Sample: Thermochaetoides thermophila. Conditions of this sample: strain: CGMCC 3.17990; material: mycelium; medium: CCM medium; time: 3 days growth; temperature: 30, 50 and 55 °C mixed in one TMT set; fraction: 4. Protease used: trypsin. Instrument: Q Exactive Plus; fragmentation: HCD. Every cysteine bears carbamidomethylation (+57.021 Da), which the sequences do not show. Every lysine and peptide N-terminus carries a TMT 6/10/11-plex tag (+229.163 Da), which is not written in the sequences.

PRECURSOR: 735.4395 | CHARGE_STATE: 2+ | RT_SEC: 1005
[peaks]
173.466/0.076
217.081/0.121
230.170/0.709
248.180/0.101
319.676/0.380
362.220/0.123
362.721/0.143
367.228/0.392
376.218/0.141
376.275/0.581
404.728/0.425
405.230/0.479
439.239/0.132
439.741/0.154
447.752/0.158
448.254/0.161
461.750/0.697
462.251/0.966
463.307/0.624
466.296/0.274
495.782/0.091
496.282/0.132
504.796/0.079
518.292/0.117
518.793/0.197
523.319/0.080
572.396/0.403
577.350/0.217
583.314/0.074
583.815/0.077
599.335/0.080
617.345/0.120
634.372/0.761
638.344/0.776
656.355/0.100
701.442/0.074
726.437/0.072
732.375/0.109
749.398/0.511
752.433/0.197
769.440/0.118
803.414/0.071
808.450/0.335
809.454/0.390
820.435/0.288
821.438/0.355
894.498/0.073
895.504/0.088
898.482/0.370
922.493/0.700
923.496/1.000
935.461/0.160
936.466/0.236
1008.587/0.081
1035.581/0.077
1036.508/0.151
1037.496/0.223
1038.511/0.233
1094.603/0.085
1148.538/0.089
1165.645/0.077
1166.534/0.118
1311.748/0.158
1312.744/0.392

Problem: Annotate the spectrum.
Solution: {"376.275": "y1", "572.396": "y3", "701.442": "y4", "599.335": "b5", "656.355": "b6", "769.440": "b7", "898.482": "b8", "1094.603": "b10", "638.344": "b6-H2O", "726.437": "precursor-H2O++", "230.170": "cleaved tag"}

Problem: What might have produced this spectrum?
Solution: GGGPTGLEPVK
Conf.: 0.99